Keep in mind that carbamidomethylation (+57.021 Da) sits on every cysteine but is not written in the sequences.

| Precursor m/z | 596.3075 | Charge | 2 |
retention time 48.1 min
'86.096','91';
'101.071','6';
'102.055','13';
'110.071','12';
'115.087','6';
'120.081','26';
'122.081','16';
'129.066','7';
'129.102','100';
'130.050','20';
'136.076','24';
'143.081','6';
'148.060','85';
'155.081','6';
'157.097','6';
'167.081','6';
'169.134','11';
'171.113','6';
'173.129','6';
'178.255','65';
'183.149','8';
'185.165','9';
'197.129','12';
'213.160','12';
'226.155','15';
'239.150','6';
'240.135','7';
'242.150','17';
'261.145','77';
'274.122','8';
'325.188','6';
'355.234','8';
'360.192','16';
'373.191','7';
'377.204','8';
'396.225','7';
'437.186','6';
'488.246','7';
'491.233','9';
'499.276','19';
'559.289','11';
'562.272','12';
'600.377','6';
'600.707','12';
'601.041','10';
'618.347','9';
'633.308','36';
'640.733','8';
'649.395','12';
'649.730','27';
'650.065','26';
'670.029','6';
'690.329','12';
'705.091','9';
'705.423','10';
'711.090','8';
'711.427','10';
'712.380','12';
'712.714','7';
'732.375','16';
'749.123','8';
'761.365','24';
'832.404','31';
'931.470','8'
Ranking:
1. AGAPVYMAAVLE [firm]
Explained intensity: 49% | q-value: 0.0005 | Measured neutral mass: 1190.600 Da
Assignments: y1 = 148.060, y2 = 261.145, b2 = 129.066, b5 = 396.225, b6 = 559.289, b7 = 690.329, b8 = 761.365, b9 = 832.404, b10 = 931.470, y1-18 = 130.050, a2 = 101.071, int. AAV = 242.150, int. MAA = 274.122, int. GAPV = 325.188, int. AAVL = 355.234, int. PVY = 360.192, int. MAAV = 373.191, int. YMAA = 437.186, int. PVYM = 491.233, int. PVYMA = 562.272, int. PVYMAA = 633.308, immonium L/I = 86.096, immonium E = 102.055, immonium Y = 136.076

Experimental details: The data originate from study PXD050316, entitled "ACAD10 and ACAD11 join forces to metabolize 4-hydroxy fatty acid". The sample analysed here came from Homo sapiens. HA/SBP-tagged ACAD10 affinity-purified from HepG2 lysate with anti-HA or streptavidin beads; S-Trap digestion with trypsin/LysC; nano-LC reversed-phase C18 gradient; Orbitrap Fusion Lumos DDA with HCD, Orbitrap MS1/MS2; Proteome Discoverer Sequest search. Conditions of this sample: material: cell lysate affinity pull-down; extract: anti-HA pull-down. Spectra from Orbitrap Fusion Lumos, fragmentation method HCD.